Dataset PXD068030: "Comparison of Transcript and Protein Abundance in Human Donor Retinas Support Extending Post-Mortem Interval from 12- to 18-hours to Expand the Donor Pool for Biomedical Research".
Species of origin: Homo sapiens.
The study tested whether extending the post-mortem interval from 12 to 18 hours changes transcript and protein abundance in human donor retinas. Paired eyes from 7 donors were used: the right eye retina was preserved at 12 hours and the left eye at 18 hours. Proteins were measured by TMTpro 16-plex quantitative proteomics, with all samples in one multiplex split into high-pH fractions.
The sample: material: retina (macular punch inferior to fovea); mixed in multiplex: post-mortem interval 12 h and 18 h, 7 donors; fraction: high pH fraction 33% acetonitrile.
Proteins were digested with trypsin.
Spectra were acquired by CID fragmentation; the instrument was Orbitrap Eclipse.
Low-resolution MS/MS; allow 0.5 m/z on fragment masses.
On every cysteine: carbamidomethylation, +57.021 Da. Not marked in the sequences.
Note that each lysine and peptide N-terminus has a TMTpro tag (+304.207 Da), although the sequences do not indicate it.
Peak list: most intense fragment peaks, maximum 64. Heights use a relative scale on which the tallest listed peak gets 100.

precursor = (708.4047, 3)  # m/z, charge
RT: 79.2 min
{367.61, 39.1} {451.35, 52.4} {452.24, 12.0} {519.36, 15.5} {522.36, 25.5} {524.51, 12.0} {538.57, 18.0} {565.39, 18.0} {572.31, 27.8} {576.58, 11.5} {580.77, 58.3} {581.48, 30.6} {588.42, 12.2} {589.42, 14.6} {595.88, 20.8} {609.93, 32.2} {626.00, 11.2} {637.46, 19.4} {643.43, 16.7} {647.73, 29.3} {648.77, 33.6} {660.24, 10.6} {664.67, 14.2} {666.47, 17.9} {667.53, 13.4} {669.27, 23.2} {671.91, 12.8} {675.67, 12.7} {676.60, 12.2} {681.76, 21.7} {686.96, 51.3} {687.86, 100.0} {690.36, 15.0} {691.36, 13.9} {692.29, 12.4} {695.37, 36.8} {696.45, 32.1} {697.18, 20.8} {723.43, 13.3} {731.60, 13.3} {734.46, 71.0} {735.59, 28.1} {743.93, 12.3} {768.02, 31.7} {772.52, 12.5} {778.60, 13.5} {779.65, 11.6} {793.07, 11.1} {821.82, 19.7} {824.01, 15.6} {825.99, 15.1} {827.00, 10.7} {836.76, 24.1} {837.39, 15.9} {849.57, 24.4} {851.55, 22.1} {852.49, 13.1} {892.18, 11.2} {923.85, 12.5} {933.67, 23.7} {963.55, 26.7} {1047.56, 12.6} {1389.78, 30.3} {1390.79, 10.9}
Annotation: 451.35 y1, 522.36 y2, 637.46 y3, 734.46 y4, 849.57 y5, 963.55 y6, 595.88 y8^2, 565.39 b2, 666.47 b3, 723.43 b4, 933.67 b6, 1047.56 b7, 524.51 b7^2, 580.77 b8^2, 1389.78 b10, 695.37 b10^2, 743.93 b11^2, 643.43 y9-H2O^2, 735.59 y4 iso1, 1390.79 b10 iso1
Potential peptides:
* FLTGPLNLNDPDAK (prob. 0.99)
PTMs: only the fixed ones
Elemental formula: C84[13C]14H157N19[15N]4O28
Explained intensity: 37%
Backbone bonds with an ion: 11 of 13
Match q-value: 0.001
Protein: Vacuolar fusion protein CCZ1 homolog (CCZ1, P86791)
Position in protein: 282-295
Organism: Homo sapiens
Order not fixed by the main ion series: F1-L2, P5-L6